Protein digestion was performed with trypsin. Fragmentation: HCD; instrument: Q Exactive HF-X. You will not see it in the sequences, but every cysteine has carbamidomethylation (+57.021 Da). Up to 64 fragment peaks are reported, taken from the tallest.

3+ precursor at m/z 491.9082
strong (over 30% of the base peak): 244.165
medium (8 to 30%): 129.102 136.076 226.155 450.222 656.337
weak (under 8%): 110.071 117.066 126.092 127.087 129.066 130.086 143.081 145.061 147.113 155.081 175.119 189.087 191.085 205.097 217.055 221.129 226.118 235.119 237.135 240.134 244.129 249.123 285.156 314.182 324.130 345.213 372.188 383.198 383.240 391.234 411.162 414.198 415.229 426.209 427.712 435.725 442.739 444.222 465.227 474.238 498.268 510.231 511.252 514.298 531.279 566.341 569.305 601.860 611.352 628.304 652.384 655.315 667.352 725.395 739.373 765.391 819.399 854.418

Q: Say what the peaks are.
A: 147.113 y1 +K, 383.240 y3 +HV, 498.268 y4 +D, 569.305 y5 +A, 285.156 y5²⁺, 656.337 y6 +S, 819.399 y7 +Y, 145.061 b2 +GS, 444.222 b5 +NKG, 655.315 b7 +PN, 129.102 y1-H2O, 130.086 y1-NH3, 426.209 b5-H2O, 117.066 a2, 110.071 imm. H, 136.076 imm. Y

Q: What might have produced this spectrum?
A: GSNKGPNYSADHVK
Match confidence: 99%